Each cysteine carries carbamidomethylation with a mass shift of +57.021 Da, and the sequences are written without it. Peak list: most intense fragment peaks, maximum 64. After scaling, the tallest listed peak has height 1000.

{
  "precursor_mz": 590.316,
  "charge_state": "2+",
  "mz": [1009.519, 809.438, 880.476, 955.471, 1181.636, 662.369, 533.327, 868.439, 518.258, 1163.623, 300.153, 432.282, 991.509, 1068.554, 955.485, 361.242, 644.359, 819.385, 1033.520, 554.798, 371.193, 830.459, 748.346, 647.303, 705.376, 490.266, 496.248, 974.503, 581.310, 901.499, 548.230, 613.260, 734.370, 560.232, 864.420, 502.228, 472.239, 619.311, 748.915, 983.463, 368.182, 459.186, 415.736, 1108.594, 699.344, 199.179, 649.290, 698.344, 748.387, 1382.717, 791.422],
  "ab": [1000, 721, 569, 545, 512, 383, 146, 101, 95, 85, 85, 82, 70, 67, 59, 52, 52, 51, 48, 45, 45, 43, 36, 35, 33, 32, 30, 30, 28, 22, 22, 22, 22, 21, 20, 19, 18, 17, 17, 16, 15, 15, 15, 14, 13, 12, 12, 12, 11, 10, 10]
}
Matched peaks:
m/z 300.153: b3
m/z 361.242: y2
m/z 371.193: b4
m/z 432.282: y3
m/z 490.266: a5
m/z 518.258: b5
m/z 533.327: y4
m/z 554.798: y9^2
m/z 581.310: precursor-H2O^2
m/z 619.311: a6
m/z 644.359: y5-H2O
m/z 647.303: b6
m/z 662.369: y5
m/z 748.346: b7
m/z 791.422: y6-H2O
m/z 809.438: y6
m/z 819.385: b8
m/z 880.476: y7
m/z 991.509: y8-H2O
m/z 1009.519: y8
m/z 1033.520: b9
m/z 1108.594: y9
Possible sequences:
1. AVEAFETAK[+86.0368]K [90%]
PTMs: hydroxyisobutyrylation on K9
Chemical formula: C53H86N12O18
Calculated mass: 1178.6183 Da
Explained intensity: 67%
Cleavages seen: 9 of 9
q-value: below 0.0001
From protein: Sorbitol dehydrogenase (Sord, Q64442)
Position in protein: 331-340
Taxon: Mus musculus

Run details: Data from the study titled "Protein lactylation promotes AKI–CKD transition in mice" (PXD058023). The sample comes from Mus musculus. Sample details: material: kidney. The digest was prepared with trypsin. Spectrometer: timsTOF Pro. Fragment peaks have been charge-reduced to 1+ wherever their charge could be determined.